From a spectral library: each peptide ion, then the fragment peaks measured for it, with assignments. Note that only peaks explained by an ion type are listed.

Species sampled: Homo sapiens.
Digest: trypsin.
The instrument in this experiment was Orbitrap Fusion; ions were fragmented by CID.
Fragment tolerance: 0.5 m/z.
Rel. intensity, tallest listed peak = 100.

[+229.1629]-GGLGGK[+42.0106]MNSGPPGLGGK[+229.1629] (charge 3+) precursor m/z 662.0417
<pre>
* 490.4 100 "y3"
* 748.0 95 "b14(2+)"
* 691.5 32 "b13(2+)"
* 557.0 30 "y10(2+)"
* 456.5 25 "y8(2+)"
* 854.5 22 "y7"
* 537.3 21 "b9(2+)"
* 776.6 19 "b15(2+)"
* 741.4 17 "b6"
* 757.5 16 "y6"
* 376.3 15 "y1"
* 872.5 13 "b7"
* 603.4 12 "y4"
* 614.3 11 "b11(2+)"
* 499.8 11 "y9(2+)"
* 493.9 11 "b8(2+)"
* 1073.6 8 "b9"
* 586.4 8 "y4-NH3"
* 804.9 8 "b16(2+)"
* 622.3 8 "y11(2+)"
* 911.5 7 "y8"
* 565.8 6 "b10(2+)"
* 642.5 6 "y5-H2O"
* 855.6 6 "y7 iso1"
</pre>
Certainty: very strong, 99%

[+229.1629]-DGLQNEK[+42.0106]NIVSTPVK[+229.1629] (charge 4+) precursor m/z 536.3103
<pre>
* 286.8 100 "y3(2+)"
* 642.7 92 "b9(2+)"
* 572.3 84 "y3"
* 692.1 83 "b10(2+)"
* 515.2 27 "b3"
* 376.3 25 "y1"
* 475.3 17 "y2"
* 628.9 15 "y9(2+)"
* 573.3 15 "y3 iso1"
* 760.5 15 "y5"
* 735.4 10 "b11(2+)"
* 750.3 10 "y11(2+)"
* 528.7 10 "b7(2+)"
</pre>
Certainty: very strong, 99%

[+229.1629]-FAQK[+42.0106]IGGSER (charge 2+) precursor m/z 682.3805
<pre>
* 673.5 100 "p-H2O(2+)"
* 987.7 100 "y9"
* 746.5 89 "b4"
* 859.5 81 "b5"
* 916.6 57 "y8 or b6"
* 377.3 47 "b1"
* 505.2 41 "y5"
* 618.4 41 "y6"
* 576.4 36 "b3"
* 448.4 36 "b2"
* 788.4 31 "y7"
* 488.2 24 "y5-NH3"
* 349.3 24 "a1"
* 973.6 21 "b7"
* 548.4 12 "a3"
* 1060.7 12 "b8"
* 718.4 11 "a4"
* 601.3 8 "y6-NH3"
</pre>
Certainty: very strong, 99%